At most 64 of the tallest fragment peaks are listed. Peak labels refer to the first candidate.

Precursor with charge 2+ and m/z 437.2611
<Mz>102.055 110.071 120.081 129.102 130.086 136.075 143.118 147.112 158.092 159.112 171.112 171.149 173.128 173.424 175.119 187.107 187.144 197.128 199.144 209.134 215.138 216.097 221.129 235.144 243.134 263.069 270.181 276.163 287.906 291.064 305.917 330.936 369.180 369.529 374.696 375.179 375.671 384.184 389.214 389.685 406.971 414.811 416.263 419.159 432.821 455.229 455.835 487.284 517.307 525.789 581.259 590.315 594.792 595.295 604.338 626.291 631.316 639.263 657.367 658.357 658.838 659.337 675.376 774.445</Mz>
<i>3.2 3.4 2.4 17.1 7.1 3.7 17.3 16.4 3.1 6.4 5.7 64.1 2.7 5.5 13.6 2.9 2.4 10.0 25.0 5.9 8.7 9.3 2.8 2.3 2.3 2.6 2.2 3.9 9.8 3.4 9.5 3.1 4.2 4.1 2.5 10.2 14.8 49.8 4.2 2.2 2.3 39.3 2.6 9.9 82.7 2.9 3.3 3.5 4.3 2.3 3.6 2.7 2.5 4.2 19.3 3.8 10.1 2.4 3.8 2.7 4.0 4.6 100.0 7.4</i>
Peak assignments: y1+ at 175.119; y3+ at 416.263; y4+ at 517.307; y5+ at 604.338; y6+ at 675.376; y7+ at 774.445; b2+ at 199.144; b3+ at 270.181; y1-NH3+ at 158.092; y6-H2O+ at 657.367; y6-NH3+ at 658.357; a2+ at 171.149
Leading candidate: VVASTQIR
How sure: confident
PTMs: none
Molecular formula: C37H68N12O12
Precursor mass error: -0.4 ppm
Matched intensity: 36%
Bonds covered: 6 of 7
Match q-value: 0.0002
Precursor neutral mass: 872.508 Da

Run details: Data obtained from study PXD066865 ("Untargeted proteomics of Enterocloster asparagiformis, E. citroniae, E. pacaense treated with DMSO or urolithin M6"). Recorded for this sample: material: cell lysate; treatment: vehicle (DMSO); time: 4 h. Proteolysis: trypsin. MS instrument: Orbitrap Fusion.